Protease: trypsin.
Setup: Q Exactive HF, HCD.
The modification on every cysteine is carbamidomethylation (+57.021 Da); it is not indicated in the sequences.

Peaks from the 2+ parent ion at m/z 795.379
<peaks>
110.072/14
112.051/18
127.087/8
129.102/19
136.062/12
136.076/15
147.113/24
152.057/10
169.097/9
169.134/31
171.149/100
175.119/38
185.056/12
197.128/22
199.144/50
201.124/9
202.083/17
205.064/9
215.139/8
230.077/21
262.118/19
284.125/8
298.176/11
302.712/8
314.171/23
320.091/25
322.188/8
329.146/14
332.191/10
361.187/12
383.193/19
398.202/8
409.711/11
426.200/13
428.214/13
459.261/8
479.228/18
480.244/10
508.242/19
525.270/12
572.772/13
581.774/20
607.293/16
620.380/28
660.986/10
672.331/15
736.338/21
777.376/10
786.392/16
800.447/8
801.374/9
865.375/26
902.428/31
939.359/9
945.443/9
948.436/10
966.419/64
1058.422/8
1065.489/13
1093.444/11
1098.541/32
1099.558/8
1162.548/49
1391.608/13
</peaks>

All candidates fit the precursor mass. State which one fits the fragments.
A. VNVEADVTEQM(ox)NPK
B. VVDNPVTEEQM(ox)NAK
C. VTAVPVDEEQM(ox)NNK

Best fit: B

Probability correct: 0.99
Ions assigned:
171.149 → a2
966.419 → y8
199.144 → b2
1162.548 → y10
1098.541 → y10-64
169.134 → internal PV-28
902.428 → y8-64
865.375 → y7
147.113 → y1
314.171 → b3
197.128 → internal PV
230.077 → internal DN
736.338 → y6
581.774 → y10^2
129.102 → y1-18
508.242 → b5-17
479.228 → y4
202.083 → internal DN-28
607.293 → y5
672.331 → y6-64
329.146 → internal VDN
428.214 → b4
426.200 → internal VDNP
572.772 → y10-18^2
1065.489 → y9
1391.608 → y12
525.270 → b5
298.176 → internal PVT
332.191 → y3
201.124 → y2-17
801.374 → y7-64